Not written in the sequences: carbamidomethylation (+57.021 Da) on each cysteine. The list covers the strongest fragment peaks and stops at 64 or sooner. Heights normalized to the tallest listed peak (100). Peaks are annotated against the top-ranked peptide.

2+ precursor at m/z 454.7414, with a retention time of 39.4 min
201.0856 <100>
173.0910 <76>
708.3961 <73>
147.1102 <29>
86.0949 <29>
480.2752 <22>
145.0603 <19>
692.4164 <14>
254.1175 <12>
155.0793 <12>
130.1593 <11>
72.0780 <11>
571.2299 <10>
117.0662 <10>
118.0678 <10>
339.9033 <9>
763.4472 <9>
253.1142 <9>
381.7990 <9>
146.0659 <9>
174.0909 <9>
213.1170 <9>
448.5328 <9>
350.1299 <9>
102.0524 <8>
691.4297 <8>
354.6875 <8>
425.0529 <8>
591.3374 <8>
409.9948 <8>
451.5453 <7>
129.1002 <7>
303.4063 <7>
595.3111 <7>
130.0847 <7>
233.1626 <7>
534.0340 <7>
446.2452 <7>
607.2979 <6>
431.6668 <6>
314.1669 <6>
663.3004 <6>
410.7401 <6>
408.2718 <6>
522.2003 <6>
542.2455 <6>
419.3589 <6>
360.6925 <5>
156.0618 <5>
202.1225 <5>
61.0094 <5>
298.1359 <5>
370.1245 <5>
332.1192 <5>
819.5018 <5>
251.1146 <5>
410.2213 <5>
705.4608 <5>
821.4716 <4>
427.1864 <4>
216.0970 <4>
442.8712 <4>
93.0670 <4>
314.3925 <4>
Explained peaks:
147.1102 y1 +K
480.2752 y4 +SFV
595.3111 y5 +D
708.3961 y6 +I
201.0856 b2 +AE
314.1669 b3 +I
663.3004 b6 +DSF
129.1002 y1-18
130.0847 y1-17
410.2213 y7-18^2
173.0910 a2
332.1192 DSF-18 internal
350.1299 DSF internal
72.0780 imm. V
86.0949 imm. L/I
Possible identities:
1) AEIDSFVK - 0.98
Mods: none | Formula: C41H65N9O14 | Precursor mass error: +3.5 ppm | Intensity explained: 52% | From protein: Dienelactone hydrolase domain-containing protein (L484_010045, W9SA73) | Location: 192-199 | Measured neutral mass: 907.468 Da

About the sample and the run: Sample: Morus alba. Conditions of this sample: material: suspension culture cells; extract: total protein, phenol extraction, tryptic digest; time: 72 h. The protease used was trypsin. Precursors were fragmented using CID; instrument: 6550 iFunnel Q-TOF LC/MS.